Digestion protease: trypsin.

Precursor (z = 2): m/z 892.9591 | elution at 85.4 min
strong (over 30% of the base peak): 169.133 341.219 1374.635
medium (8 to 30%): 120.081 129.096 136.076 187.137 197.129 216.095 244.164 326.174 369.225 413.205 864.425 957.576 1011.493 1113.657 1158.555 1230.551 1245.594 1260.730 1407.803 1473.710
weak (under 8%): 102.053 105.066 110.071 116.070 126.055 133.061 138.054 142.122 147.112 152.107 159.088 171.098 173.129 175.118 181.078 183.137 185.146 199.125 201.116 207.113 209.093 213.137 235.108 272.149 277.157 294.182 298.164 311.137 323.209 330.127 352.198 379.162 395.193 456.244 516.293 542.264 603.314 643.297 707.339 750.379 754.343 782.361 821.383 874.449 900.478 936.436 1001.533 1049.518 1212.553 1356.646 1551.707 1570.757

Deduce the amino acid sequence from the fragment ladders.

At charge 2+, a precursor m/z of 892.9591 gives a neutral mass of 1783.904 Da.

The y ladder begins at 19.018 (water plus a proton) and is read from the C-terminus:
y1 147.112: +128.094 = K
y2 244.164: +97.052 = P
y3 341.219: +97.055 = P
y4 456.244: +115.025 = D
y5 603.314: +147.070 = F
y6 750.379: +147.065 = F
y7 864.425: +114.046 = N
y8 1011.493: +147.068 = F
y9 1158.555: +147.062 = F
y10 1245.594: +87.039 = S
y11 1374.635: +129.041 = E
y12 1473.710: +99.075 = V
y13 1570.757: +97.047 = P
The whole peptide (MH+) lies 214.15 above the last y ion, matching a stretch that the mass alone does not identify

Together the steps give [214.15]PVESFFNFFDPPK, with each open stretch written as its mass.

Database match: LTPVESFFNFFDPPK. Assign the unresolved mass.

- LT: calculated 214.132, observed 214.15
The whole peptide comes to 1783.882 Da, against 1783.904 measured.

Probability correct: 0.90
What each peak is: 341.219 (y3), 1374.635 (y11), 197.129 (b2-H2O), 1245.594 (y10), 326.174 (int PVE), 1011.493 (y8), 244.164 (y2), 120.081 (Imm-F), 1158.555 (y9), 864.425 (y7), 413.205 (int PVES), 1473.710 (y12), 750.379 (y6), 1570.757 (y13), 147.112 (y1), 603.314 (y5), 707.339 (int PVESFF), 456.244 (y4), 294.182 (b3-H2O), 207.113 (int SF-CO), 102.053 (Imm-E), 235.108 (int SF), 323.209 (y3-H2O)